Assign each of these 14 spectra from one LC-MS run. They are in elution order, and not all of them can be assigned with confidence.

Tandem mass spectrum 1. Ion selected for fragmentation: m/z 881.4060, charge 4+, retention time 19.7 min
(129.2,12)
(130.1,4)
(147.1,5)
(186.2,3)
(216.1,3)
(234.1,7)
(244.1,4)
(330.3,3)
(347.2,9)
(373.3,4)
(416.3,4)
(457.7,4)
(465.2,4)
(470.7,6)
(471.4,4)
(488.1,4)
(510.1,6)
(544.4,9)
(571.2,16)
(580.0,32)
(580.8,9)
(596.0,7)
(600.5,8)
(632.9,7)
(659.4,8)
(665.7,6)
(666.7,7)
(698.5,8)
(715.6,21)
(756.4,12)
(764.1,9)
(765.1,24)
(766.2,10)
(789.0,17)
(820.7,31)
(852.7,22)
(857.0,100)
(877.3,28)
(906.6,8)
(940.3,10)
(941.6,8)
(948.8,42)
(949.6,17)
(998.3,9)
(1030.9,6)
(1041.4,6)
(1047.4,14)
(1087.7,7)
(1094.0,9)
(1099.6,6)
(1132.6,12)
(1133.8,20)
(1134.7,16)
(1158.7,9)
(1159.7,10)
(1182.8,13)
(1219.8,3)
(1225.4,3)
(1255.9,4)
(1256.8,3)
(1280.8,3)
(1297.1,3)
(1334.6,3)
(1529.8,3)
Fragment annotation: -
Candidate peptides: none found

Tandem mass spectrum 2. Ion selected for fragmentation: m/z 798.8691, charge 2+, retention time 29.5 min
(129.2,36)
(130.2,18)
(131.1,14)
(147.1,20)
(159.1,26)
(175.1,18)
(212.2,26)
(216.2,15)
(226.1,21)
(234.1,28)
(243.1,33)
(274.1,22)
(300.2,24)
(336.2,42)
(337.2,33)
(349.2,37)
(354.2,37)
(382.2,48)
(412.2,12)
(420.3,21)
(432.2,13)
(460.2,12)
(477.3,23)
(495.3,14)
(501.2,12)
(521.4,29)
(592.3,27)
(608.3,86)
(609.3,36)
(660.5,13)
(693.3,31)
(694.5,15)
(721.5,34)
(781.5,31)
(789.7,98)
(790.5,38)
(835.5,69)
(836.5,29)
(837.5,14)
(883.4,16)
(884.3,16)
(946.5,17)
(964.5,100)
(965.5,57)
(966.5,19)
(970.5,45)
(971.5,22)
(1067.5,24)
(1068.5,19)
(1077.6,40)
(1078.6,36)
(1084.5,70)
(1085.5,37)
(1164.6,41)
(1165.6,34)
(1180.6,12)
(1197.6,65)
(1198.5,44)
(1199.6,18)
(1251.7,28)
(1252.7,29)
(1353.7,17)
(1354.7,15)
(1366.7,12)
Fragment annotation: 159.1 (b2+) | 175.1 (y1+) | 212.2 (b3-H2O+) | 349.2 (y3+) | 420.3 (y4+) | 432.2 (b5+) | 501.2 (b6-H2O+) | 521.4 (y5+) | 608.3 (y6+) | 609.3 (y6+ M+1) | 721.5 (y7+) | 789.7 (prec-H2O++) | 836.5 (y8+) | 837.5 (y8+ M+1) | 965.5 (y9+) | 966.5 (y9+ M+1) | 1078.6 (y10+) | 1165.6 (y11+) | 1252.7 (y12+)
Candidate peptides:
1. ASADSSLEN(+0.98)LSTASSR, favoured
2. ASADSSLENLSTASSR picked at isotope +1, outside chance

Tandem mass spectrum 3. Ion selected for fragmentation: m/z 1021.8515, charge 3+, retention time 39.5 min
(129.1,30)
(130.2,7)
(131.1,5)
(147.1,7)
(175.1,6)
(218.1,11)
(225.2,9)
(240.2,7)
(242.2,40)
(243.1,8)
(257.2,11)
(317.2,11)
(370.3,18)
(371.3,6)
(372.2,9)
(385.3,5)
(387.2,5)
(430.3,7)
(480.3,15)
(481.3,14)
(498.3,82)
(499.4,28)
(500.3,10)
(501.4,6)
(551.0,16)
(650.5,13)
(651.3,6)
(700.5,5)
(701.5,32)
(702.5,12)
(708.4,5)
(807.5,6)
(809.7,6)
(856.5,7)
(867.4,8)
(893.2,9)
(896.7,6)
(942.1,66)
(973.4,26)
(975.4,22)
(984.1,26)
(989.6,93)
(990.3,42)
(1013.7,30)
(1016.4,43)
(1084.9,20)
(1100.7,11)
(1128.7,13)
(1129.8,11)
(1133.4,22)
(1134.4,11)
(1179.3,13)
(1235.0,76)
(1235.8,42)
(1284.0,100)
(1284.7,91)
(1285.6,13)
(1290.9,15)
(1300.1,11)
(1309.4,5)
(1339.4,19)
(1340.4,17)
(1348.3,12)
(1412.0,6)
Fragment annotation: 129.1 (y1-H2O+) | 147.1 (y1+) | 218.1 (y2+) | 225.2 (b2-NH3+) | 242.2 (b2+) | 317.2 (y3+) | 370.3 (b3+) | 371.3 (b3+ M+1) | 430.3 (y4+) | 480.3 (b4-H2O+) | 498.3 (b4+) | 701.5 (y7+) | 708.4 (b6+) | 809.7 (b7+) | 867.4 (b16++) | 896.7 (b8+) | 973.4 (b29+++) | 989.6 (prec-H3PO4+++) | 1084.9 (y22++) | 1128.7 (y12+) | 1129.8 (y12+ M+1) | 1133.4 (b23-H3PO4++) | 1235.0 (y25++) | 1284.0 (y26++) | 1412.0 (y28++)
Candidate peptides:
1. LQKQPLTSPGSVS(+79.97)SSRDSSVPGSPSSIVAK, outside chance
2. LQKQPLTSPGS(+79.97)VSSSRDSSVPGSPSSIVAK, outside chance
3. LQKQPLTSPGSVSSS(+79.97)RDSSVPGSPSSIVAK, outside chance
4. LQKQPLTSPGSVSS(+79.97)SRDSSVPGSPSSIVAK, outside chance

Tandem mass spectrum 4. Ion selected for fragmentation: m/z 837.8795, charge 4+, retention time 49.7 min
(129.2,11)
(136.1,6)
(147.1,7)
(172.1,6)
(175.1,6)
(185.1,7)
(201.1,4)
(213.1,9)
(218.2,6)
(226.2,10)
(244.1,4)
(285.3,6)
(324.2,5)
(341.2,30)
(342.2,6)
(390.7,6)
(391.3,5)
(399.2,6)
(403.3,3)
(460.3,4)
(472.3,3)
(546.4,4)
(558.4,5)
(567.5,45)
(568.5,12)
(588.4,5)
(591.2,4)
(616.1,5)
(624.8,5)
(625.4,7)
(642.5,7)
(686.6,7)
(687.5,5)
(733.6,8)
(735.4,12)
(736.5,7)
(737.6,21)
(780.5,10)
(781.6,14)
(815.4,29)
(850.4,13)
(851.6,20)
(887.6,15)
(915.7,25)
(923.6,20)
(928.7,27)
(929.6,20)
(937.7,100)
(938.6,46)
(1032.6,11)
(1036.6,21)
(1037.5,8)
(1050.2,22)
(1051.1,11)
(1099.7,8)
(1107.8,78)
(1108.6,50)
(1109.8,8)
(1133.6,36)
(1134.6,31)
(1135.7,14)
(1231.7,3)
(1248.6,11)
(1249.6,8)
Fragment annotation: 129.2 (y1-H2O+) | 147.1 (y1+) | 201.1 (y2-NH3+) | 218.2 (y2+) | 460.3 (y4+) | 546.4 (b5+) | 567.5 (y10++) | 588.4 (y5+) | 624.8 (y11++) | 735.4 (y6+) | 737.6 (y13++) | 850.4 (y7+) | 851.6 (b16++) | 937.7 (b18++) | 1036.6 (y9+) | 1037.5 (y9+ M+1) | 1050.2 (b20++) | 1099.7 (y20-H2O++) | 1107.8 (b21++) | 1133.6 (y10+) | 1134.6 (y10+ M+1) | 1231.7 (y11-NH3+) | 1248.6 (y11+) | 1249.6 (y11+ M+1)
Candidate peptides:
1. TSMEPRGDAEGPARMDATPQDPDADFQELAK picked at isotope +2, probable

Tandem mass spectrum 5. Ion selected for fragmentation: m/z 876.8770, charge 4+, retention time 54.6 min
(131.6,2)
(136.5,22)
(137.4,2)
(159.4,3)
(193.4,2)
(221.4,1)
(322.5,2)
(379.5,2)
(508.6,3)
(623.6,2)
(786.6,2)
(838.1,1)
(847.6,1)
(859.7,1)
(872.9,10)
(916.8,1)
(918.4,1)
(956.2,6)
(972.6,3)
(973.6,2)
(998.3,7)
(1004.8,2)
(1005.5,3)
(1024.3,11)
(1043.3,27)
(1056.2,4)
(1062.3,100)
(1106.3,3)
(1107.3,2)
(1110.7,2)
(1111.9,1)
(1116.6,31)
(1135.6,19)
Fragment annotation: 136.5 (Imm-Y) | 159.4 (b2+) | 322.5 (b3+) | 508.6 (y4+) | 972.6 (y8+) | 973.6 (y8+ M+1) | 1004.8 (y24+++) | 1062.3 (y17++)
Candidate peptides:
1. TGYGGGFNERENVEYIEREESDGEYDEFGR picked at isotope +1, uncertain
2. TGYGGGFNER(+0.98)ENVEYIEREESDGEYDEFGR, outside chance
3. TGYGGGFNERENVEYIER(+0.98)EESDGEYDEFGR, outside chance
4. TGYGGGFN(+0.98)ERENVEYIEREESDGEYDEFGR, outside chance

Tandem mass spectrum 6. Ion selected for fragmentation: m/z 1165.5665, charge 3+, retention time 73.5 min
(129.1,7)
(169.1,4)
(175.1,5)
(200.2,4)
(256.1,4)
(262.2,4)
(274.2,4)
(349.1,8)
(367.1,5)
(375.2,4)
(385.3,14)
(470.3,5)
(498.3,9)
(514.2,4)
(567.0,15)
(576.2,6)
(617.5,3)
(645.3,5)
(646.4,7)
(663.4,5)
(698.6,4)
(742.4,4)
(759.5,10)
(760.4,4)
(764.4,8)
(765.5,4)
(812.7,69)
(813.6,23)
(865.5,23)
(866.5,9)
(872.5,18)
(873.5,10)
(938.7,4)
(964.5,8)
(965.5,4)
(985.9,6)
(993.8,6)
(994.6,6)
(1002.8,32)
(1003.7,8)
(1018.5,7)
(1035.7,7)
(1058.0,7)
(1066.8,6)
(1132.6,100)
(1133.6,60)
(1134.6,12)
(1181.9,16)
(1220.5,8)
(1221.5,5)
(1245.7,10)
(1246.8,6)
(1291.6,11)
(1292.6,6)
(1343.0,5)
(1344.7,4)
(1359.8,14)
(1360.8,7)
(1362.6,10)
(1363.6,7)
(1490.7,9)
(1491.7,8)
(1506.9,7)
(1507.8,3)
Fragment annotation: 175.1 (y1+) | 262.2 (y2+) | 349.1 (y3+) | 567.0 (y12++) | 576.2 (y6+) | 645.3 (y7-H2O+) | 663.4 (y7+) | 764.4 (y8+) | 765.5 (y8+ M+1) | 865.5 (y9+) | 866.5 (y9+ M+1) | 964.5 (y10+) | 965.5 (y10+ M+1) | 994.6 (b21++) | 1002.8 (y20++) | 1066.8 (y21++) | 1132.6 (y12+) | 1133.6 (y12+ M+1) | 1181.9 (b24++) | 1220.5 (b13+) | 1221.5 (b13+ M+1) | 1245.7 (y13+) | 1246.8 (y13+ M+1) | 1291.6 (b14+) | 1292.6 (b14+ M+1) | 1344.7 (b15-H2O+) | 1359.8 (y14+) | 1360.8 (y14+ M+1) | 1362.6 (b15+) | 1363.6 (b15+ M+1) | 1490.7 (b16+) | 1491.7 (b16+ M+1) | 1506.9 (y15+) | 1507.8 (y15+ M+1)
Candidate peptides:
1. KLNSSGGGDSDMAAAQPGTEIFNLPAVTTSGAVSSR picked at isotope +1, probable

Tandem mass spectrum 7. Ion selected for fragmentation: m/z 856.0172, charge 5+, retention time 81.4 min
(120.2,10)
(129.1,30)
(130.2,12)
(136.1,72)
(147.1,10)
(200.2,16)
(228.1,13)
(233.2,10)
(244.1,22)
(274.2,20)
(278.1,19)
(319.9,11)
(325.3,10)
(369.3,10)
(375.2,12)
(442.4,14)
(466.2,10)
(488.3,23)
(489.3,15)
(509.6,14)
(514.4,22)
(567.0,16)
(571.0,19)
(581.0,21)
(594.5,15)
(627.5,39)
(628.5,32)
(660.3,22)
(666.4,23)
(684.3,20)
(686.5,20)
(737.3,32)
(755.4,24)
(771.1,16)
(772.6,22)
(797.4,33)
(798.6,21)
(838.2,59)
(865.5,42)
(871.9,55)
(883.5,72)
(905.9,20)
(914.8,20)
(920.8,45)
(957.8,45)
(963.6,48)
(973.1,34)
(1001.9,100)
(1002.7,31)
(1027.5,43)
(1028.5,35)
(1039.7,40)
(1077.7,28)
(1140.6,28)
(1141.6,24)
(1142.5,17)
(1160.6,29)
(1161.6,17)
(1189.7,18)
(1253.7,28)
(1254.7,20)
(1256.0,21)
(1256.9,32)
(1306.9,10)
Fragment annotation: 120.2 (Imm-F) | 129.1 (y1-H2O+) | 136.1 (Imm-Y) | 147.1 (y1+) | 375.2 (y4+) | 442.4 (b9++) | 466.2 (b5+) | 488.3 (y5+) | 514.4 (y10++) | 571.0 (y11++) | 581.0 (b11++) | 627.5 (y12++) | 660.3 (y7+) | 666.4 (b7-H2O+) | 684.3 (b7+) | 737.3 (b8-H2O+) | 755.4 (b8+) | 772.6 (y21+++) | 797.4 (y8+) | 838.2 (y23+++) | 871.9 (y24+++) | 883.5 (b9+) | 920.8 (y25+++) | 963.6 (y26+++) | 973.1 (y18++) | 1001.9 (y27+++) | 1027.5 (y10+) | 1028.5 (y10+ M+1) | 1140.6 (y11+) | 1141.6 (y11+ M+1) | 1160.6 (b11+) | 1161.6 (b11+ M+1) | 1253.7 (y12+) | 1254.7 (y12+ M+1) | 1306.9 (y24++)
Candidate peptides:
1. EGAAHAFAQYNLDQFTPVKIEGYEDQVLITEHGDLGNGK picked at isotope +1, favoured
2. EGAAHAFAQYNLDQ(+0.98)FTPVKIEGYEDQVLITEHGDLGNGK, outside chance

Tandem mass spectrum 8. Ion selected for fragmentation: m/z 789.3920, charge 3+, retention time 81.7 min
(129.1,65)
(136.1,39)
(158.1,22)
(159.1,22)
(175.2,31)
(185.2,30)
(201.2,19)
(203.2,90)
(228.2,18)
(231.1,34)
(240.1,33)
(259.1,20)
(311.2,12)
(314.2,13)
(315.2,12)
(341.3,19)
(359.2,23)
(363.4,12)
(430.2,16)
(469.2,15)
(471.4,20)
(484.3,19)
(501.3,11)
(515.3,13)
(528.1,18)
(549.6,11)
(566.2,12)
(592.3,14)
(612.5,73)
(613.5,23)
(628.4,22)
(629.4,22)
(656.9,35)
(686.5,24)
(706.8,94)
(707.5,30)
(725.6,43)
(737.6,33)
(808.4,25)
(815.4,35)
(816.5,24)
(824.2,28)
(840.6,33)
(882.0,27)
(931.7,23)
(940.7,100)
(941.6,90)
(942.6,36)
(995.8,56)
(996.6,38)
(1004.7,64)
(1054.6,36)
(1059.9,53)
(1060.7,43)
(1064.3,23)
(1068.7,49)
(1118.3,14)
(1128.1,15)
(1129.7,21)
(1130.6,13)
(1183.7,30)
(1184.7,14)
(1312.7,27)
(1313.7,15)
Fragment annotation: 136.1 (Imm-Y) | 158.1 (y1-NH3+) | 175.2 (y1+) | 363.4 (y6++) | 471.4 (y8++ or y12+++) | 515.3 (y4+) | 528.1 (y9++) | 592.3 (b10++ or y10++) | 612.5 (y5+) | 613.5 (y5+ M+1) | 656.9 (y11++ or b11++) | 706.8 (y12++) | 725.6 (y6+) | 840.6 (y7+) | 941.6 (y8+) | 942.6 (y8+ M+1) | 1054.6 (y9+) | 1183.7 (y10+) | 1184.7 (y10+ M+1) | 1312.7 (y11+) | 1313.7 (y11+ M+1)
Candidate peptides:
1. M(+15.99)VQQCCT(-18.01)YVEEITDLPVKLR, favoured

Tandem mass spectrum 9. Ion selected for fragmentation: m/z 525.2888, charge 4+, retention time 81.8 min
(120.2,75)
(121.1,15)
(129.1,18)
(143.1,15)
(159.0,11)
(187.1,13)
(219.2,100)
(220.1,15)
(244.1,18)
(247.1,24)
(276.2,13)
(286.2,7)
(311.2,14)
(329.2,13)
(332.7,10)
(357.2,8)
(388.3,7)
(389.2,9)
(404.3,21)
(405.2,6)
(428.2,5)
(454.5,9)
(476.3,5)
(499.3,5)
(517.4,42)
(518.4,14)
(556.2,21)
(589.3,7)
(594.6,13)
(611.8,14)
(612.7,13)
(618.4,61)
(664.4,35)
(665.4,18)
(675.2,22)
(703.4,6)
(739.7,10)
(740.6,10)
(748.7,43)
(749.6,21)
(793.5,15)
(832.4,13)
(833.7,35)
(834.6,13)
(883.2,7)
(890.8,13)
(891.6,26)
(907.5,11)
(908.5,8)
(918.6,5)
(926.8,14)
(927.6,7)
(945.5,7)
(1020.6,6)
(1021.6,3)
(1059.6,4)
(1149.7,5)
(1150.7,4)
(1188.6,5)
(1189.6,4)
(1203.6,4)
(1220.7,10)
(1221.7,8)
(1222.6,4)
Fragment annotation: 120.2 (Imm-F) | 129.1 (y1-H2O+) | 159.0 (y3++) | 247.1 (b4++) | 276.2 (b2+) | 428.2 (y4-H2O+) | 594.6 (b15+++) | 611.8 (y11++) | 618.4 (b16+++) | 664.4 (b11++) | 739.7 (y13++) | 891.6 (b15++) | 1203.6 (y11-H2O+)
Candidate peptides:
1. FKCLKEQN(+0.98)AYTLVIEAVK, uncertain
2. FKCLKEQ(+0.98)NAYTLVIEAVK, outside chance
3. KFVADGIFKAELNEFLTR, outside chance

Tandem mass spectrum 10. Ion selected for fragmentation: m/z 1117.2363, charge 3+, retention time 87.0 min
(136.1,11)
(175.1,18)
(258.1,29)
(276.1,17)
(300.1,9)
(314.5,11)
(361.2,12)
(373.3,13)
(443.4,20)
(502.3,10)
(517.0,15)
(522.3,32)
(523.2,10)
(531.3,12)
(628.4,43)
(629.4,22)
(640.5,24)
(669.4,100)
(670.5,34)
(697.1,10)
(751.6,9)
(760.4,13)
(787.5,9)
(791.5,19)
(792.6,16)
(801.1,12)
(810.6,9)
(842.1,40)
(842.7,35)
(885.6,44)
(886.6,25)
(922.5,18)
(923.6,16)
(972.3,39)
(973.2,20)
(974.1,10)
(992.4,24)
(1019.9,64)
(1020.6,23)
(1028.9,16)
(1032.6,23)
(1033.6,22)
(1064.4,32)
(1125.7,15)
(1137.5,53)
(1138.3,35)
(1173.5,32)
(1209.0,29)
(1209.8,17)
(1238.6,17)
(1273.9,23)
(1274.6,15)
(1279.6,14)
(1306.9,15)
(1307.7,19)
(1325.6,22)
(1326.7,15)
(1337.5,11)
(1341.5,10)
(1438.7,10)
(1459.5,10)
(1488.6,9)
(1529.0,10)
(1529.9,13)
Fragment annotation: 258.1 (b3-H2O+) | 276.1 (b3+) | 443.4 (y8++) | 517.0 (y9++) | 669.4 (y6+) | 670.5 (y6+ M+1) | 885.6 (y8+) | 886.6 (y8+ M+1) | 972.3 (y18++) | 992.4 (y28+++) | 1032.6 (y9+) | 1064.4 (y20++) | 1137.5 (y21++) | 1173.5 (y22++) | 1209.0 (y23++) | 1337.5 (y25++) | 1459.5 (y27++)
Candidate peptides:
1. GSMVGPFQEAAFALPVSGMDKPVFTDPPVKTK picked at isotope +1, outside chance
2. GSMVGPFQ(+0.98)EAAFALPVSGMDKPVFTDPPVKTK, outside chance

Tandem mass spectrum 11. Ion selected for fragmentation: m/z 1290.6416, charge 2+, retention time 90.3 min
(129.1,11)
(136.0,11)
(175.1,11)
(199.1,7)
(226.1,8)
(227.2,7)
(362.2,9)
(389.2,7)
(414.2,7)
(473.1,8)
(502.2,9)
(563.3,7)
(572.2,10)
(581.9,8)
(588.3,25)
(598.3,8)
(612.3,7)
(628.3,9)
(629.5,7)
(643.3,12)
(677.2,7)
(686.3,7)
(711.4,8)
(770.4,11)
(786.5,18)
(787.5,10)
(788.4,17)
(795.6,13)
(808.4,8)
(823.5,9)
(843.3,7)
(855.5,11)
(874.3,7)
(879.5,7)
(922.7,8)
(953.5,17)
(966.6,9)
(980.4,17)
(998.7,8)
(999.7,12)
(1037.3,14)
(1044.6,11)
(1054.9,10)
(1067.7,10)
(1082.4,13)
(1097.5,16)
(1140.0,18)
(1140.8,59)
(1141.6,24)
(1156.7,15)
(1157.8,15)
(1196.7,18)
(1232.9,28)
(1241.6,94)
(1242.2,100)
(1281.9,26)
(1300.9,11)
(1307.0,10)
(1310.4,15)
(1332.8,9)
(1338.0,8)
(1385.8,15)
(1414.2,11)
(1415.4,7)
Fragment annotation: 129.1 (y1-H2O+) | 362.2 (y3+) | 414.2 (b4-NH3+) | 473.1 (y4-H2O+) | 588.3 (y5+) | 770.4 (b7-H2O+) | 786.5 (y7+) | 787.5 (y7+ M+1) | 788.4 (b7+) | 855.5 (y8-H3PO4+) | 953.5 (y8+) | 1044.6 (b9+) | 1082.4 (y9+) | 1097.5 (y10-H3PO4+) | 1157.8 (b10+) | 1196.7 (y20++) | 1241.6 (prec-H3PO4++) | 1281.9 (prec-H2O++) | 1310.4 (y11+) | 1385.8 (b12+)
Candidate peptides:
1. STIEEDLKKLIDLES(+79.97)PTPESQK, probable
2. STIEEDLKKLIDLESPT(+79.97)PESQK, outside chance

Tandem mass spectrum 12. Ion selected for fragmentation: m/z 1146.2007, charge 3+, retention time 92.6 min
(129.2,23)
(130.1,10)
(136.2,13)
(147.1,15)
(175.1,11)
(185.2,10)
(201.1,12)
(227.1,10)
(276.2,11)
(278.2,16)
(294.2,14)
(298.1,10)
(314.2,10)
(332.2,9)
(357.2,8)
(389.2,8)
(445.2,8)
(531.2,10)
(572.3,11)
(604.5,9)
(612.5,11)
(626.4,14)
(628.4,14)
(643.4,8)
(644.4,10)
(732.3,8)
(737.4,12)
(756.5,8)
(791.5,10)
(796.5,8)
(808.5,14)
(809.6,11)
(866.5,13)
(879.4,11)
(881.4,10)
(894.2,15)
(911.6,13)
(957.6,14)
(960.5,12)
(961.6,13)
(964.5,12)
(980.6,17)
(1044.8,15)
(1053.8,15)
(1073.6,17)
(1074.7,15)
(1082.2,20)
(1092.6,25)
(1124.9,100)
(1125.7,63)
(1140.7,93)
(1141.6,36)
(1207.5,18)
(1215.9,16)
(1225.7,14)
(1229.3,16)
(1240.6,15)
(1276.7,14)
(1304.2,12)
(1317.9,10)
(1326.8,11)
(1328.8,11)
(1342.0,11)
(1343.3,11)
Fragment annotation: -
Candidate peptides: unassigned

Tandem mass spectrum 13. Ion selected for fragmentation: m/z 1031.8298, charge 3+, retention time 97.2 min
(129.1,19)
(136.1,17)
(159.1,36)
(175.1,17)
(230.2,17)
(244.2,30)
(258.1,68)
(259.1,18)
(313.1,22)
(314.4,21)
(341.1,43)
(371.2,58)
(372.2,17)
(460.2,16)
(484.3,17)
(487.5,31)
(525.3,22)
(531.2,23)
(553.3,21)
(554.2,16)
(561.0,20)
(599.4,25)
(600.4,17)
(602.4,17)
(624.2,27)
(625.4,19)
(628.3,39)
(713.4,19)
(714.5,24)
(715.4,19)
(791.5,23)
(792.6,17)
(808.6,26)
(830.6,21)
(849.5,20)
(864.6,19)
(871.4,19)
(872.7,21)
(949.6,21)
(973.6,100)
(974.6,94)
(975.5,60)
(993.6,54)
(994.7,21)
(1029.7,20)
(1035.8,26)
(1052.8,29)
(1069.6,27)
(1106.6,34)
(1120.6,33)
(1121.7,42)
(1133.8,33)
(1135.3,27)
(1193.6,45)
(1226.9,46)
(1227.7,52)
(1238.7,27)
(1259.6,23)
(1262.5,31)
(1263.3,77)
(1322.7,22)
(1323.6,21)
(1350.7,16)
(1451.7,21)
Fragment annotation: 136.1 (Imm-Y) | 159.1 (Imm-W) | 175.1 (y1+) | 230.2 (b2+) | 484.3 (y4-H2O+) | 553.3 (b5-NH3+) | 599.4 (y5+) | 624.2 (b6-NH3+) | 714.5 (y6+) | 791.5 (b14-H2O++) | 872.7 (b16++) | 1069.6 (y19++) | 1121.7 (y9+) | 1226.9 (y21++) | 1262.5 (y22++) | 1350.7 (y11+)
Candidate peptides:
1. QTPGWAWEDRPSSTGSTQFPYN(+0.98)PLTIR, uncertain
2. QTPGWAWEDRPSSTGSTQ(+0.98)FPYNPLTIR, outside chance

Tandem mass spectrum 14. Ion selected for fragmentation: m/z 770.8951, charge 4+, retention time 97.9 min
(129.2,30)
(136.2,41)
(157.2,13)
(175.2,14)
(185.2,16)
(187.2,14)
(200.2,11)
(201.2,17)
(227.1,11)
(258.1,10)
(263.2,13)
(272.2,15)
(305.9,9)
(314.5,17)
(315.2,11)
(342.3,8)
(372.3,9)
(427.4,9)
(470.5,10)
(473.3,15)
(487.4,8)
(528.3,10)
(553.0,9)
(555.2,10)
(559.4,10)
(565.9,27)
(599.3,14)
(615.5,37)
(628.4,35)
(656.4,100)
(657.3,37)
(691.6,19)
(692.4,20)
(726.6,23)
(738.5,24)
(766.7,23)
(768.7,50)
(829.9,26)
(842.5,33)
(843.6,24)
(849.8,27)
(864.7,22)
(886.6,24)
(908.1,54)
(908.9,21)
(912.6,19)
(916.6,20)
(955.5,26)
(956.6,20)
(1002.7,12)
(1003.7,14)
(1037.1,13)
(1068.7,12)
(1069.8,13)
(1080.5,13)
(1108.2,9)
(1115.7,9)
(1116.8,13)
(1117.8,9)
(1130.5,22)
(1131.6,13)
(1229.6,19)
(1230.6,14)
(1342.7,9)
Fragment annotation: 129.2 (y1-H2O+) | 136.2 (Imm-Y) | 200.2 (a2+) | 258.1 (y2-H2O+) | 342.3 (b3+) | 559.4 (y5+) | 565.9 (b10++) | 615.5 (b11++) | 656.4 (y6+) | 657.3 (y6+ M+1) | 691.6 (y13++) | 738.5 (y7-NH3+) | 842.5 (y8+) | 955.5 (y9+) | 956.6 (y9+ M+1) | 1068.7 (y10+) | 1130.5 (b10+) | 1131.6 (b10+ M+1) | 1229.6 (b11+) | 1230.6 (b11+ M+1) | 1342.7 (b12+)
Candidate peptides:
1. NLNQHSGSYEVIVAEGEALLLSVPPGEEK picked at isotope +1, probable

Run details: Sample organism: Mus musculus. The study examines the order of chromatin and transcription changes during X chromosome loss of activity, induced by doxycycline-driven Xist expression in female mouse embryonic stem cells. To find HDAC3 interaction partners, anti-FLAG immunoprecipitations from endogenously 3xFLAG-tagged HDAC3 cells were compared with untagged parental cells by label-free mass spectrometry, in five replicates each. Nuclear extracts, anti-FLAG M2 magnetic bead IP, on-bead trypsin/LysC digestion, C18 StageTip desalting; nano-LC on 50 cm C18 column, 100 min gradient, Orbitrap Fusion with HCD fragmentation and ion trap MS2; label-free quantification. Conditions of this sample: strain: TX1072 female embryonic stem cell line or derived clone; material: embryonic stem cell nuclear extract; extract: anti-FLAG immunoprecipitation, on-bead digest. Digestion: trypsin. Note that the data were acquired on Orbitrap Fusion with HCD fragmentation. Low-resolution MS/MS; allow 0.5 m/z on fragment masses.